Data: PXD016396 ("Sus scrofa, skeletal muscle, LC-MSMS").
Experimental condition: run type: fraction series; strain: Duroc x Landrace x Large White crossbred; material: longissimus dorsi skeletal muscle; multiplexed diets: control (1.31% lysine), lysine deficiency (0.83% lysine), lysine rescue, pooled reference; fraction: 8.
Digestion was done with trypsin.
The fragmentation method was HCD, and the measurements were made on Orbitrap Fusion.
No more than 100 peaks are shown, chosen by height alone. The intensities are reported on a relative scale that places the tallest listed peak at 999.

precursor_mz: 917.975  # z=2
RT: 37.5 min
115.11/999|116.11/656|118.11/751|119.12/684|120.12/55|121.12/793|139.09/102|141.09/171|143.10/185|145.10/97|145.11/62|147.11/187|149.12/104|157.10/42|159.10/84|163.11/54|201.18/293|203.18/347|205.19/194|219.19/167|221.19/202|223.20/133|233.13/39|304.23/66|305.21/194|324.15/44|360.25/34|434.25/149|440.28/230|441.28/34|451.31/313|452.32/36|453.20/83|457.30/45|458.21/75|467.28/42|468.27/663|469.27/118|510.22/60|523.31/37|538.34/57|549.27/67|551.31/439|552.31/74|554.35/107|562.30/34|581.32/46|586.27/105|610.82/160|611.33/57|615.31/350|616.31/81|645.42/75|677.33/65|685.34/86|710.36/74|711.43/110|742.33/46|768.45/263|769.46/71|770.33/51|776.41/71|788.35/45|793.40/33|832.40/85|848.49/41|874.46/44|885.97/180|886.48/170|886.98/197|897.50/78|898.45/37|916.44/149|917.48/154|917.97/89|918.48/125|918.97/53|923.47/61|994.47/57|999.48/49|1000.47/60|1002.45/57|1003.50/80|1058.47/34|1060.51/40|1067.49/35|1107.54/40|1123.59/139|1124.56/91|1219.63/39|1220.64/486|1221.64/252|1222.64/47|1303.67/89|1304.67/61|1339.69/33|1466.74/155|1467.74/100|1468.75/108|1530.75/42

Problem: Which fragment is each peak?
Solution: 451.31 is y1 | 711.43 is y3 | 768.45 is y4 | 897.50 is y5 | 1123.59 is y7 | 562.30 is y7²⁺ | 1220.64 is y8 | 610.82 is y8²⁺ | 468.27 is b1 | 615.31 is b2 | 1067.49 is b6 | 1303.67 is y9-CH4SO | 551.31 is b2-CH4SO | 1003.50 is b6-CH4SO | 1060.51 is b7-CH4SO | 440.28 is a1 | 885.97 is prec-CH4SO²⁺ | 917.97 is prec²⁺ | 324.15 is PPE internal | 510.22 is PPEEG internal | 115.11 is tag reporter | 116.11 is tag reporter | 118.11 is tag reporter | 119.12 is tag reporter | 120.12 is tag reporter | 121.12 is tag reporter | 441.28 is a1 M+1 | 452.32 is y1 M+1 | 469.27 is b1 M+1 | 552.31 is b2-CH4SO M+1 | 611.33 is y8²⁺ M+1 | 616.31 is b2 M+1 | 769.46 is y4 M+1 | 886.48 is prec-CH4SO²⁺ M+1 | 886.98 is prec-CH4SO²⁺ M+2 | 918.48 is prec²⁺ M+1 | 918.97 is prec²⁺ M+2 | 1221.64 is y8 M+1 | 1222.64 is y8 M+2 | 1304.67 is y9-CH4SO M+1

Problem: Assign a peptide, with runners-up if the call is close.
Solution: (itraq8)-YM(ox)PPEEGPYK(itraq8)
Certainty: confident
Also possible: n/a

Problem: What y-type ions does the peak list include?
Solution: y1, y3, y4, y5, y7 and y8.

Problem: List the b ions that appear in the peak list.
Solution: b1, b2 and b6.